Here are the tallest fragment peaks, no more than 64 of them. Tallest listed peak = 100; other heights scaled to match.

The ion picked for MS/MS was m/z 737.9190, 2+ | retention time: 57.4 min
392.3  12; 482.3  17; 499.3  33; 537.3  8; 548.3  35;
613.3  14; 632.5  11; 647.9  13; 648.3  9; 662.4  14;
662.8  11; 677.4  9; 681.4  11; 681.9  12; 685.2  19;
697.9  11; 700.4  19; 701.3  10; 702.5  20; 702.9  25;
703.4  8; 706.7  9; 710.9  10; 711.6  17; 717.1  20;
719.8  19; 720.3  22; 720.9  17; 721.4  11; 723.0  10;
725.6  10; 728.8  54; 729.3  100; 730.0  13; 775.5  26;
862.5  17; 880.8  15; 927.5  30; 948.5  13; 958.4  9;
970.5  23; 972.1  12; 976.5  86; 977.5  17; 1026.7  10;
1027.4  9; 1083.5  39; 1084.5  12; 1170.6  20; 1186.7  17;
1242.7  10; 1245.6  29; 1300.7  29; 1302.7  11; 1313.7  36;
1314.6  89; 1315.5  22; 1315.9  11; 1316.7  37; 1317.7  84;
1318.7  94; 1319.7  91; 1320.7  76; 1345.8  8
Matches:
1. [TMTpro]-SGVNLSNPINR (prob. 0.99)
Modified residues: a TMTpro tag on the N-terminus; Elemental formula: C56[13C]7H108N18[15N]2O20; Matched intensity: 35%; Cleavages seen: 9 of 10; Protein match: UPF0182 protein KY5_5326 (KY5_5326, A0A291QFT9); Organism: Streptomyces formicae; Neutral mass: 1473.823 Da; Stretches of unproven order: P8-I9
Ion assignments: 392.3 (b_1), 482.3 (y_4-NH3), 499.3 (y_4), 548.3 (b_3), 613.3 (y_5), 662.4 (b_4), 700.4 (y_6), 701.3 (y_6+i), 729.3 (precursor-H2O(2+)), 775.5 (b_5), 862.5 (b_6), 927.5 (y_8), 948.5 (a_7), 958.4 (b_7-H2O), 976.5 (b_7), 977.5 (b_7+i), 1026.7 (y_9), 1083.5 (y_10), 1084.5 (y_10+i), 1186.7 (b_9), 1300.7 (b_10)

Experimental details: The sample was obtained from Streptomyces formicae. The sample: material: whole-cell biomass; medium: SFM agar; time: 5 days growth. Proteins were subjected to digestion with trypsin. MS2 spectra: CID, acquired on Orbitrap Eclipse. Fragment m/z values are accurate only to about 0.5.